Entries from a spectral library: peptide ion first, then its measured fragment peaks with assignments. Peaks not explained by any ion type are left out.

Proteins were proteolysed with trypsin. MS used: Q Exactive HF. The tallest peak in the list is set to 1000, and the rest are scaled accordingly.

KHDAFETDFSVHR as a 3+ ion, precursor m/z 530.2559
120.081 1000 (immonium F)
158.094 66 (y1-NH3)
175.119 484 (y1)
187.108 93 (internal SV)
249.642 70 (y4++)
266.164 73 (b2)
312.180 263 (y2)
323.175 85 (y5++)
411.245 181 (y3)
487.559 65 (y12+++)
498.282 427 (y4)
599.299 66 (b5)
645.343 336 (y5)
760.369 222 (y6)
861.422 152 (y7)
944.407 87 (b8)
Probability correct: 99%

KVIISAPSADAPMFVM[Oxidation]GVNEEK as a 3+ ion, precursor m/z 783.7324
120.081 840 (immonium F)
129.102 838 (y1-H2O)
130.066 160 (y2-NH3++)
130.086 208 (y1-NH3)
147.113 390 (y1)
169.097 115 (internal AP)
185.092 121 (internal PS)
201.105 368 (internal PM-CO)
229.099 454 (internal PM)
244.093 127 (internal NE)
258.145 177 (y2-H2O)
276.159 182 (y2)
341.254 209 (b3)
371.155 582 (internal PSAD)
376.169 243 (internal PMF)
442.193 331 (internal PSADA)
454.339 323 (b4)
519.238 429 (y4)
541.370 124 (b5)
575.826 132 (b12++)
612.407 641 (b6)
618.312 134 (y5)
648.802 509 (y11++)
675.332 724 (y6)
755.420 149 (b15-H2O++)
758.368 366 (y7-CH4SO)
822.364 826 (y7)
857.439 346 (b17-H2O++)
921.435 524 (y8)
982.555 614 (b10)
1004.500 415 (y9-CH4SO)
1035.592 179 (b11-H2O)
1053.598 1000 (b11)
1068.503 665 (y9)
1135.544 169 (y10-CH4SO)
1199.542 261 (y10)
1232.601 316 (y11-CH4SO)
1281.694 282 (b13)
1296.597 531 (y11)
Probability correct: 99%

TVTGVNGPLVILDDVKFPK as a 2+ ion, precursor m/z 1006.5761
120.081 828 (immonium F)
129.102 579 (y1-H2O)
173.129 428 (a2)
201.124 641 (b2)
244.166 646 (y2)
258.145 222 (internal VTG)
302.172 219 (b3)
341.183 580 (b4-H2O)
359.192 462 (b4)
618.397 271 (y5)
692.414 193 (y12++)
906.505 301 (y17++)
961.538 419 (y8)
1074.619 1000 (y9)
1440.836 640 (y13)
1554.867 401 (y14)
1555.873 482 (y14 iso1)
Probability correct: 99%